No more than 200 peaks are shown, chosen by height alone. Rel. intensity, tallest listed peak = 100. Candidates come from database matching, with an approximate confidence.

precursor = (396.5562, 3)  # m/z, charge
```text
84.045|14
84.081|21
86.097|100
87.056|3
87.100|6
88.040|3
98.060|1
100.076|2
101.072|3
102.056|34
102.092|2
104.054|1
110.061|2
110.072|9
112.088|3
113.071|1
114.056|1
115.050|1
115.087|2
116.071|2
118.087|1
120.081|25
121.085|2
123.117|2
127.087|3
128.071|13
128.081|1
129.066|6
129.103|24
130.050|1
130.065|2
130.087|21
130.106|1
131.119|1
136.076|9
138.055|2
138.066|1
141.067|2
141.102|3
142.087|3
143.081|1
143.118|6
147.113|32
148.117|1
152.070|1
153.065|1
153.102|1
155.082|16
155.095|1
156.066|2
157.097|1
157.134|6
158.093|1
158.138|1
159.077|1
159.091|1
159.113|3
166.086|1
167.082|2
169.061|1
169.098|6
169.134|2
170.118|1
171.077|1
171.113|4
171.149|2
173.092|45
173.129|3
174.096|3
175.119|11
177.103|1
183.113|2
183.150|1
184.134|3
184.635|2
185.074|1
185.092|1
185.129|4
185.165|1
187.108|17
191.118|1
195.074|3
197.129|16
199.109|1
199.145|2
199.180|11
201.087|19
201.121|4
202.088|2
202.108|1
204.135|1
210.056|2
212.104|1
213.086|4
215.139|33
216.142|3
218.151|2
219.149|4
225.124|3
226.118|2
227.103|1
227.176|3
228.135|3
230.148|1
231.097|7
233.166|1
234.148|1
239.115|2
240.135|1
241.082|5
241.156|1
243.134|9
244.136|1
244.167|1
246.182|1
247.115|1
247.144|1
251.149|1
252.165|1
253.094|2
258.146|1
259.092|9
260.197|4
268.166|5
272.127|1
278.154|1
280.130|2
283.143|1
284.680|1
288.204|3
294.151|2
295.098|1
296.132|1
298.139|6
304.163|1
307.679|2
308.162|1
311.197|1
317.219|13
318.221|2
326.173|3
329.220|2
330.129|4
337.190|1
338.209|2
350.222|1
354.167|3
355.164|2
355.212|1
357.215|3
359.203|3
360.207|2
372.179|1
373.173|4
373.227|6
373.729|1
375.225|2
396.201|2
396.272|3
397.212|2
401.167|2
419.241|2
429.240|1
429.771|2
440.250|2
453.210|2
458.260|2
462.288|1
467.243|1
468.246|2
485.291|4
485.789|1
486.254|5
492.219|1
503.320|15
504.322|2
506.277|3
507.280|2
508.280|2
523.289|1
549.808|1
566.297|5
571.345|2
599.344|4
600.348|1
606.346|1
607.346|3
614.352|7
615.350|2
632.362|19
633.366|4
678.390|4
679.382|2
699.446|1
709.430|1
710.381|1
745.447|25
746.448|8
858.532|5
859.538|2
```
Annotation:
| m/z | ion |
|---|---|
| 84.045 | Imm-E-H2O |
| 84.081 | Imm-K-NH3 |
| 86.097 | Imm-L/I |
| 87.100 | Imm-L/I isotope |
| 102.056 | Imm-E |
| 129.103 | y(1)-H2O |
| 130.087 | y(1)-NH3 |
| 143.118 | GL-CO internal |
| 147.113 | y(1) |
| 148.117 | y(1) isotope |
| 159.113 | y(3)^2+ |
| 171.113 | GL internal |
| 173.092 | a(2) |
| 174.096 | a(2) isotope |
| 199.180 | IL-CO internal |
| 201.087 | b(2) |
| 215.139 | EI-CO internal |
| 216.142 | EI-CO internal isotope |
| 225.124 | EI-H2O internal |
| 227.176 | IL internal |
| 231.097 | EE-CO internal |
| 241.082 | EE-H2O internal |
| 243.134 | EI internal |
| 244.136 | EI internal isotope |
| 252.165 | y(4)^2+ |
| 259.092 | EE internal |
| 260.197 | y(2) |
| 307.679 | y(5)-H2O^2+ |
| 317.219 | y(3) |
| 318.221 | y(3) isotope |
| 330.129 | b(3) |
| 354.167 | EEI-H2O internal |
| 355.164 | EK[+58.0055]G-H2O internal |
| 357.215 | K[+58.0055]GL internal |
| 372.179 | EEI internal |
| 373.173 | EK[+58.0055]G internal |
| 373.227 | y(6)^2+ |
| 373.729 | y(6)^2+ isotope |
| 429.771 | y(7)^2+ |
| 486.254 | LEK[+58.0055]G internal |
| 503.320 | y(4) |
| 504.322 | y(4) isotope |
| 549.808 | y(9)-H2O^2+ |
| 614.352 | y(5)-H2O |
| 615.350 | y(5)-H2O isotope |
| 632.362 | y(5) |
| 633.366 | y(5) isotope |
| 745.447 | y(6) |
| 746.448 | y(6) isotope |
| 858.532 | y(7) |
| 859.538 | y(7) isotope |
Leading candidate: AEEILEK[+58.0055]GLK
How sure: 0.75
Other contenders: other - 0.25
Precursor neutral mass: 1186.647 Da

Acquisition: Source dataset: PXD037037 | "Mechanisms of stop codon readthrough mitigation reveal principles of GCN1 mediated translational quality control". Organisms in this study: Caenorhabditis elegans and Homo sapiens. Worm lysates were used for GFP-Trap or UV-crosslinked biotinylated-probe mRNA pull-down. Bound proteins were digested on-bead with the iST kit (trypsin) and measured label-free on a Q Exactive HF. For digestion, trypsin was used. MS instrument: Q Exactive HF | fragmentation: HCD.